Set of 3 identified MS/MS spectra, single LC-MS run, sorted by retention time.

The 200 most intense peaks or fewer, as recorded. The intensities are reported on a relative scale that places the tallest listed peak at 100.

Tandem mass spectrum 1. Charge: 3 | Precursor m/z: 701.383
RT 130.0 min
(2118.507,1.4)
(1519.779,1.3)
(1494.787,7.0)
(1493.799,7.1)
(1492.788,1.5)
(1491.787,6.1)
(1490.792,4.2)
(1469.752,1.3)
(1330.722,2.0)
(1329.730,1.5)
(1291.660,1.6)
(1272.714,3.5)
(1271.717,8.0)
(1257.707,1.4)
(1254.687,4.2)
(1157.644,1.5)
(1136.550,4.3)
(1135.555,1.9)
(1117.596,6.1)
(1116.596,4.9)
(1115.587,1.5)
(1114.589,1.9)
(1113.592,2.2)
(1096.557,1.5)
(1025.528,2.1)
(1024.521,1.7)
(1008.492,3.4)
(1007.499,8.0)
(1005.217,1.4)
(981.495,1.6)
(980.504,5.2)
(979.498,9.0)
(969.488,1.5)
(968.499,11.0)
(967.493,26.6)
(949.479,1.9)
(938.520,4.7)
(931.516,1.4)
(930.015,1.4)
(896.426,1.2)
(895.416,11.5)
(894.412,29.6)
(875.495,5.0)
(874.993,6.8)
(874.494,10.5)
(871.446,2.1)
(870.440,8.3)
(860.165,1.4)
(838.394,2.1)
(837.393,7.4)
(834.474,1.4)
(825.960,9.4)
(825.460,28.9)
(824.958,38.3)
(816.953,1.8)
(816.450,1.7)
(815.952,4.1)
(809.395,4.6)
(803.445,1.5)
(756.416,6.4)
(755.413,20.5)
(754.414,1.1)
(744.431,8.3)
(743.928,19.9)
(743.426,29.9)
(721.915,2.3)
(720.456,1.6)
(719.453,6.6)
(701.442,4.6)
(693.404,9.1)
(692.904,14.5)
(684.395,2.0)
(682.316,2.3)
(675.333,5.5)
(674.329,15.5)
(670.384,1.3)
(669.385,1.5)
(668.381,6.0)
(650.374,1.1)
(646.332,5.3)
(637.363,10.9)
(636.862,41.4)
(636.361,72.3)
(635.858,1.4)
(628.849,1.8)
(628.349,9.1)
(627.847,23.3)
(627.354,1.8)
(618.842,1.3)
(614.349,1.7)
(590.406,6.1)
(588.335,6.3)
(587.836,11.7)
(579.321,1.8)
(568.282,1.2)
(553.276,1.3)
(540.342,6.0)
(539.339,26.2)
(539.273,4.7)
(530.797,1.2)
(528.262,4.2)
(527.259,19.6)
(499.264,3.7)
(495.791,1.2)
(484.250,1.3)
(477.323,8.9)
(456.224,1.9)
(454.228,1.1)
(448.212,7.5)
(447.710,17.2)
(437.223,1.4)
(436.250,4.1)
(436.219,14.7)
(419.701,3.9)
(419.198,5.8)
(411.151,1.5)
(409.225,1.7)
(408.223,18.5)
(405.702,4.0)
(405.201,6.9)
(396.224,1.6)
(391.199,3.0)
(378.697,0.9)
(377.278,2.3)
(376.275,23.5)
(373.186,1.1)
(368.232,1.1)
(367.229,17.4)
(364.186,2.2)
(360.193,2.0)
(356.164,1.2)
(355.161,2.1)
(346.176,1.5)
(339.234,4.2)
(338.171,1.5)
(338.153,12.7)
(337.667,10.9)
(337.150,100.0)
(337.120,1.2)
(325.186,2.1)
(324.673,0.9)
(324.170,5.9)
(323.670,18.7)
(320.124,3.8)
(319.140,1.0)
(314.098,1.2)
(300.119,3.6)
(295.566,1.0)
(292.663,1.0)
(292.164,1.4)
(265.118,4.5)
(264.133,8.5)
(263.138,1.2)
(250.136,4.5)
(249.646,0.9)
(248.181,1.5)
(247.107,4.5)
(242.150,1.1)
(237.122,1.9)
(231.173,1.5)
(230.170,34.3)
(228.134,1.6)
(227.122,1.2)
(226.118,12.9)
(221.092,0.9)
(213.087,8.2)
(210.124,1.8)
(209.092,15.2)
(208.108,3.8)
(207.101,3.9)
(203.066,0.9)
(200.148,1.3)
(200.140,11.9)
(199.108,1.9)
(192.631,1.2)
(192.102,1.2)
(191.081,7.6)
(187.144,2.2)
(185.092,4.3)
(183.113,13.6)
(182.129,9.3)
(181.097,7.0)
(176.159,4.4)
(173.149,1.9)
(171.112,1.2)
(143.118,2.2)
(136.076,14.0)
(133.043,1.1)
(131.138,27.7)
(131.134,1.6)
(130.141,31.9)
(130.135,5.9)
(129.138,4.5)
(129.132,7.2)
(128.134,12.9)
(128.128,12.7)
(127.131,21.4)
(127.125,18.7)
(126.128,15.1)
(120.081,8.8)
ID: EPQVYTLPPSRDELTK(tmt), 0.99
Modifications: a TMT 6/10/11-plex tag on K16
Marked peaks: 376.275 is y1, 477.323 is y2, 590.406 is y3, 719.453 is y4, 834.474 is y5, 495.791 is y6(2+), 587.836 is y8(2+), 1271.717 is y9, 636.361 is y9(2+), 692.904 is y10(2+), 743.426 is y11(2+), 824.958 is y12(2+), 874.494 is y13(2+), 938.520 is y14(2+), 355.161 is b3, 454.228 is b4, 1025.528 is b9, 701.442 is y4-H2O, 530.797 is y7-NH3(2+), 1157.644 is y8-NH3, 579.321 is y8-NH3(2+), 1254.687 is y9-NH3, 627.354 is y9-H2O(2+), 627.847 is y9-NH3(2+), 684.395 is y10-NH3(2+), 815.952 is y12-H2O(2+), 930.015 is y14-NH3(2+), 209.092 is b2-H2O, 337.150 is b3-H2O, 436.219 is b4-H2O, 199.108 is a2, 185.092 is int PS, 200.140 is int QV-CO, 226.118 is int PQ, 228.134 is int QV, 237.122 is int YT-CO, 247.107 is int YT-H2O, 263.138 is int VY, 265.118 is int YT, 325.186 is int PQV, 346.176 is int VYT-H2O, 364.186 is int VYT, 391.199 is int QVY, 553.276 is int PPSRD, 682.316 is int PPSRDE, 136.076 is imm(Y), 230.170 is tag ion, 126.128 is tag reporter, 127.125 is tag reporter, 127.131 is tag reporter, 128.128 is tag reporter, 128.134 is tag reporter, 129.132 is tag reporter, 129.138 is tag reporter, 130.135 is tag reporter, 130.141 is tag reporter, 131.134 is tag reporter, 131.138 is tag reporter, 227.122 is int PQ M+1, 231.173 is tag ion M+1, 338.153 is b3-H2O M+1, 377.278 is y1 M+1, 437.223 is b4-H2O M+1, 588.335 is y8(2+) M+1, 628.349 is y9-NH3(2+) M+1, 628.849 is y9-NH3(2+) M+2, 636.862 is y9(2+) M+1, 637.363 is y9(2+) M+2, 693.404 is y10(2+) M+1, 720.456 is y4 M+1, 743.928 is y11(2+) M+1, 744.431 is y11(2+) M+2, 816.450 is y12-H2O(2+) M+1, 816.953 is y12-H2O(2+) M+2, 825.460 is y12(2+) M+1, 825.960 is y12(2+) M+2, 874.993 is y13(2+) M+1, 875.495 is y13(2+) M+2, 1272.714 is y9 M+1

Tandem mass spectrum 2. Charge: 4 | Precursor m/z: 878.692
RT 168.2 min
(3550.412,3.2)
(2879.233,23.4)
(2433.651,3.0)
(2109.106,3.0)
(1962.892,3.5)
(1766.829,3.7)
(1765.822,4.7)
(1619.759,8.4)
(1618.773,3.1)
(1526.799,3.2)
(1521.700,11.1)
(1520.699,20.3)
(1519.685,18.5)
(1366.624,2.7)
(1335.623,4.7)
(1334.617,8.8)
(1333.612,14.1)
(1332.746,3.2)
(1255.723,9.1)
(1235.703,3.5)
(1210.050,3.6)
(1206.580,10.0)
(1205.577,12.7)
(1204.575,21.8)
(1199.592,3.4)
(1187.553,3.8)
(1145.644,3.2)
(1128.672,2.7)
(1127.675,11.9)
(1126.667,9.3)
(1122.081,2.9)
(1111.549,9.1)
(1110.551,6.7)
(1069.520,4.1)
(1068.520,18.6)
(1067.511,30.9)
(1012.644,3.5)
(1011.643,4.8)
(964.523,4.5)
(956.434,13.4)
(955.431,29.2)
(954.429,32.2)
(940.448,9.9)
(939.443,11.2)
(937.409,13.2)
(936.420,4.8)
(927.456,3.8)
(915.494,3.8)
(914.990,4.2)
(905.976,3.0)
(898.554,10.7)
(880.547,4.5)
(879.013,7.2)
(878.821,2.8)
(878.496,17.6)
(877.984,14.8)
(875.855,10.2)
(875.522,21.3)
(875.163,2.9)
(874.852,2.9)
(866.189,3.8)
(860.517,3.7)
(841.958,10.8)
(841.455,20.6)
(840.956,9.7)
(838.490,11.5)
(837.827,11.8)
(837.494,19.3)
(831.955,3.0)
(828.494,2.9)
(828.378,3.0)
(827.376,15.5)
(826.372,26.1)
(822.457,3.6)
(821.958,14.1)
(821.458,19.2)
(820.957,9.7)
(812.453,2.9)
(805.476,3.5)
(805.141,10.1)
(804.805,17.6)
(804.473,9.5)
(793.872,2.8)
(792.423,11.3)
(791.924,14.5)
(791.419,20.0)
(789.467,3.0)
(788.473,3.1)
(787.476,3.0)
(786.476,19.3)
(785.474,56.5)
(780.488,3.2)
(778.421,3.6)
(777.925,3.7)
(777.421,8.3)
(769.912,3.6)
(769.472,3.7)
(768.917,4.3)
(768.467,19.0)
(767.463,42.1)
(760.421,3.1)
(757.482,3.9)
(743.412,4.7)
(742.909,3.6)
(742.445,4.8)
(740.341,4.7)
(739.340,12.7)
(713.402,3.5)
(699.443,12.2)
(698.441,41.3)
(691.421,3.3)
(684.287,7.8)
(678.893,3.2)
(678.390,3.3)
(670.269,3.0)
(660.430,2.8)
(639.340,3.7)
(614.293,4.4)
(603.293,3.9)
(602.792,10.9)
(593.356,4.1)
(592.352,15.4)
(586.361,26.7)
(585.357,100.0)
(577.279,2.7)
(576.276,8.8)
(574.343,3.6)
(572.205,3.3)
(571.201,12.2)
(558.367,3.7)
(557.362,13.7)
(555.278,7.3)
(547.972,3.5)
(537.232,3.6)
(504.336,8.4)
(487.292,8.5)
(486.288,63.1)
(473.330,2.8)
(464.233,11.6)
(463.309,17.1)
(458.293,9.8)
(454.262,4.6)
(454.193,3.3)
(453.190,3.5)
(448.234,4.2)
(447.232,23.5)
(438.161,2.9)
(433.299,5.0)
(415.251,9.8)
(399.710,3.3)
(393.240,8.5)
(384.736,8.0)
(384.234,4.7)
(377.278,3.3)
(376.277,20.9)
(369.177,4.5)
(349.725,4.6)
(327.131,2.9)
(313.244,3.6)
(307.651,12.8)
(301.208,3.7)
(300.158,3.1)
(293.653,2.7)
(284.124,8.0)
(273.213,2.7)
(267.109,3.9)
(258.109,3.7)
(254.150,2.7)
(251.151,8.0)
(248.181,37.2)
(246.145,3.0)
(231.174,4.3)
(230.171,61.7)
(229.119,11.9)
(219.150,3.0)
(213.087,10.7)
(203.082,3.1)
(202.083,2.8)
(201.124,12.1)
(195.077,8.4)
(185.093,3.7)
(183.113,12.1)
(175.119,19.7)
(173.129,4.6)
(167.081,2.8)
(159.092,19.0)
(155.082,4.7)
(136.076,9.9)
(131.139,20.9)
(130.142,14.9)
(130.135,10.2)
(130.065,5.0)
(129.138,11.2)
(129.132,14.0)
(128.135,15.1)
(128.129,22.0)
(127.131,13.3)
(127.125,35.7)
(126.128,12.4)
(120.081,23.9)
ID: (tmt)-AGGAVLSILDEM(ox)ENVFVWEHLQSYEGQSR selected as M+2, 0.85; (tmt)-AGGAVLSILDEM(ox)EN(deam)VFVWEHLQSYEGQSR selected as M+1, 0.05
Either deamidation, or the instrument picked a heavier isotope.
Modifications: a TMT 6/10/11-plex tag on the N-terminus and oxidation on M12
Taxon: Homo sapiens
Marked peaks, assuming the first: 175.119 is y1, 447.232 is y4, 576.276 is y5, 739.340 is y6, 826.372 is y7, 954.429 is y8, 1067.511 is y9, 1204.575 is y10, 602.792 is y10(2+), 1333.612 is y11, 1519.685 is y12, 1618.773 is y13, 1765.822 is y14, 301.208 is b1, 415.251 is b3, 486.288 is b4, 585.357 is b5, 698.441 is b6, 785.474 is b7, 898.554 is b8, 1011.643 is b9, 1126.667 is b10, 1255.723 is b11, 936.420 is y8-H2O, 937.409 is y8-NH3, 1187.553 is y10-NH3, 767.463 is b7-H2O, 880.547 is b8-H2O, 273.213 is a1, 458.293 is a4, 557.362 is a5, 757.482 is a7, 173.129 is int LS-CO, 183.113 is int LS-H2O, 201.124 is int LS, 229.119 is int LD, 251.151 is int HL, 267.109 is int EH, 453.190 is int WEH, 120.081 is imm(F), 136.076 is imm(Y), 159.092 is imm(W), 230.171 is tag ion, 126.128 is tag reporter, 127.125 is tag reporter, 127.131 is tag reporter, 128.129 is tag reporter, 128.135 is tag reporter, 129.132 is tag reporter, 129.138 is tag reporter, 130.135 is tag reporter, 130.142 is tag reporter, 131.139 is tag reporter, 231.174 is tag ion M+1, 448.234 is y4 M+1, 487.292 is b4 M+1, 558.367 is a5 M+1, 577.279 is y5 M+1, 586.361 is b5 M+1, 603.293 is y10(2+) M+1, 699.443 is b6 M+1, 740.341 is y6 M+1, 768.467 is b7-H2O M+1, 769.472 is b7-H2O M+2, 786.476 is b7 M+1, 787.476 is b7 M+2, 827.376 is y7 M+1, 828.378 is y7 M+2, 955.431 is y8 M+1, 956.434 is y8 M+2, 1012.644 is b9 M+1, 1068.520 is y9 M+1, 1069.520 is y9 M+2, 1127.675 is b10 M+1, 1128.672 is b10 M+2, 1205.577 is y10 M+1, 1206.580 is y10 M+2, 1334.617 is y11 M+1, 1335.623 is y11 M+2, 1520.699 is y12 M+1, 1521.700 is y12 M+2, 1766.829 is y14 M+1

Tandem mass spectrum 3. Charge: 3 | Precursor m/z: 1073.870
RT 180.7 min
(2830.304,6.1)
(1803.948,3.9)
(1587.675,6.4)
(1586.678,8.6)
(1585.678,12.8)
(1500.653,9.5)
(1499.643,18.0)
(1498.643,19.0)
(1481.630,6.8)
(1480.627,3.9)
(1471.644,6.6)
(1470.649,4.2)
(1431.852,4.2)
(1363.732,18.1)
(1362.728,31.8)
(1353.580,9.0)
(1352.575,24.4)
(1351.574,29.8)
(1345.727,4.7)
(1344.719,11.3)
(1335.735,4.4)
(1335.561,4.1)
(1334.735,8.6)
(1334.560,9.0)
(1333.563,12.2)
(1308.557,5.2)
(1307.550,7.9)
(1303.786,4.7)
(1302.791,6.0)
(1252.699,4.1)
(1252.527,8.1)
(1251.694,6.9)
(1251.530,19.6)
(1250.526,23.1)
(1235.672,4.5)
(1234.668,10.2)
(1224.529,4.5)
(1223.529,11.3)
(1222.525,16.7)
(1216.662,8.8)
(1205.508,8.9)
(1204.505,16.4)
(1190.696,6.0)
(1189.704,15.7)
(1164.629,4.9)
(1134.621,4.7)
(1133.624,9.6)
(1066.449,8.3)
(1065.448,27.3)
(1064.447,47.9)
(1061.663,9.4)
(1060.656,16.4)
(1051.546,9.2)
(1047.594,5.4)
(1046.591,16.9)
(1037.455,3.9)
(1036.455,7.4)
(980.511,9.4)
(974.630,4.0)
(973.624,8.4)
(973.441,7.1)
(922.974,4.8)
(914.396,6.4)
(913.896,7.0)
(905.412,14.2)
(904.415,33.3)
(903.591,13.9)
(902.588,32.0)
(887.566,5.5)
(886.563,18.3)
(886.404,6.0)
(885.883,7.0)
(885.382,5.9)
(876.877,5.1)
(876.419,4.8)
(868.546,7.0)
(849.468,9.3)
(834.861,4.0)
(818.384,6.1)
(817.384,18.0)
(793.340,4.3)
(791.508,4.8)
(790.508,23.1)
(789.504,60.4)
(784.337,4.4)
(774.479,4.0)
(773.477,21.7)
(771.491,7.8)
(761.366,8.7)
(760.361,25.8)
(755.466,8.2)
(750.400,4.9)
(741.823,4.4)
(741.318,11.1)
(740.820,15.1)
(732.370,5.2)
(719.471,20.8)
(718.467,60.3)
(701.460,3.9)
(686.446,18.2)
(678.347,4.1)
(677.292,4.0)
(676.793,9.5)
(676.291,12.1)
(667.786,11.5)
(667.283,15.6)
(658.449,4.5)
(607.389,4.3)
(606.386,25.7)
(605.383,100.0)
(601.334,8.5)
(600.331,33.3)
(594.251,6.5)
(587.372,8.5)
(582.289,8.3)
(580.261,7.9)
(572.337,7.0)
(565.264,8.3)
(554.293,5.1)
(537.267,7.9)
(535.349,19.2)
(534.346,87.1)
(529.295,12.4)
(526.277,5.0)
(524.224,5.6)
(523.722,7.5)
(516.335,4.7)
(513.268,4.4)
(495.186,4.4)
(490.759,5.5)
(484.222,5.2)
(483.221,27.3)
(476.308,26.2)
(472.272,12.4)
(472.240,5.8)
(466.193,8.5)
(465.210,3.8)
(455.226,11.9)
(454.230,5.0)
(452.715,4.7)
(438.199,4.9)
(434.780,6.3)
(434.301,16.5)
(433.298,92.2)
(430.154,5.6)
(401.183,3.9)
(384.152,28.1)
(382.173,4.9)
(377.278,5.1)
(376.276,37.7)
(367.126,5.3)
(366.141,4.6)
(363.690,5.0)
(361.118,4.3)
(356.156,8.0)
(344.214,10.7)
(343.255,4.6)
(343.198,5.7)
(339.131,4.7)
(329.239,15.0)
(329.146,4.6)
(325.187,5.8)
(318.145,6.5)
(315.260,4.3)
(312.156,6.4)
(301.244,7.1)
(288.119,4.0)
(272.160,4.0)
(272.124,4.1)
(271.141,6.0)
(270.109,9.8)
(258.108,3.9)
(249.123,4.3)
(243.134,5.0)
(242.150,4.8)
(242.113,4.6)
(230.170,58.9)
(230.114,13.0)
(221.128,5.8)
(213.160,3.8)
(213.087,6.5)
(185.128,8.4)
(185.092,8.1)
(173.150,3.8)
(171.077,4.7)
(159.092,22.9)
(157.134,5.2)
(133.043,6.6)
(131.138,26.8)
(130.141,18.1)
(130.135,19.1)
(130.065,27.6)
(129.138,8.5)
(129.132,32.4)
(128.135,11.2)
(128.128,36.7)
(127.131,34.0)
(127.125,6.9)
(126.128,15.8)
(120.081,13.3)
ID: (tmt)-NQGAC(cam)GSC(cam)WTFSTTGALESAIAIATGK(tmt) selected as M+2, 0.99
Modifications: a TMT 6/10/11-plex tag on the N-terminus, carbamidomethylation on C5, carbamidomethylation on C8 and a TMT 6/10/11-plex tag on K27
Taxon: Homo sapiens
Marked peaks: 376.276 is y1, 433.298 is y2, 534.346 is y3, 605.383 is y4, 718.467 is y5, 789.504 is y6, 902.588 is y7, 973.624 is y8, 1060.656 is y9, 1189.704 is y10, 1302.791 is y11, 344.214 is b1, 472.272 is b2, 529.295 is b3, 600.331 is b4, 760.361 is b5, 817.384 is b6, 904.415 is b7, 1064.447 is b8, 1250.526 is b9, 1351.574 is b10, 1498.643 is b11, 1585.678 is b12, 516.335 is y3-H2O, 587.372 is y4-H2O, 771.491 is y6-H2O, 886.404 is b7-H2O, 1333.563 is b10-H2O, 1480.627 is b11-H2O, 572.337 is a4, 732.370 is a5, 876.419 is a7, 1036.455 is a8, 1222.525 is a9, 1470.649 is a11, 157.134 is int AL-CO, 185.128 is int AL, 221.128 is int TF-CO, 230.114 is int TGA, 242.150 is int GAL, 243.134 is int LE, 249.123 is int TF, 270.109 is int ESA-H2O, 272.160 is int SAI, 288.119 is int ESA, 343.198 is int TGAL, 120.081 is imm(F), 133.043 is imm(C(cam)), 159.092 is imm(W), 230.170 is tag ion, 126.128 is tag reporter, 127.125 is tag reporter, 127.131 is tag reporter, 128.128 is tag reporter, 128.135 is tag reporter, 129.132 is tag reporter, 129.138 is tag reporter, 130.135 is tag reporter, 130.141 is tag reporter, 131.138 is tag reporter, 377.278 is y1 M+1, 434.301 is y2 M+1, 535.349 is y3 M+1, 601.334 is b4 M+1, 606.386 is y4 M+1, 607.389 is y4 M+2, 719.471 is y5 M+1, 761.366 is b5 M+1, 790.508 is y6 M+1, 791.508 is y6 M+2, 818.384 is b6 M+1, 903.591 is y7 M+1, 905.412 is b7 M+1, 974.630 is y8 M+1, 1037.455 is a8 M+1, 1061.663 is y9 M+1, 1065.448 is b8 M+1, 1066.449 is b8 M+2, 1223.529 is a9 M+1, 1224.529 is a9 M+2, 1251.530 is b9 M+1, 1252.527 is b9 M+2, 1303.786 is y11 M+1, 1334.560 is b10-H2O M+1, 1335.561 is b10-H2O M+2, 1352.575 is b10 M+1, 1353.580 is b10 M+2, 1471.644 is a11 M+1, 1481.630 is b11-H2O M+1, 1499.643 is b11 M+1, 1500.653 is b11 M+2, 1586.678 is b12 M+1, 1587.675 is b12 M+2

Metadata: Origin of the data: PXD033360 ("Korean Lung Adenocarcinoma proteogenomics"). The sample analysed here came from Homo sapiens. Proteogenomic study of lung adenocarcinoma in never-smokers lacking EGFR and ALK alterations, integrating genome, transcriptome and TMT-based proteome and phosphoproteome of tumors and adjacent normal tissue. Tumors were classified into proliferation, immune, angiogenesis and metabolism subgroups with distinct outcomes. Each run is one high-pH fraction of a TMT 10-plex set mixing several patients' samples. Cleaved with trypsin. The instrument was Q Exactive, and the fragmentation method was HCD.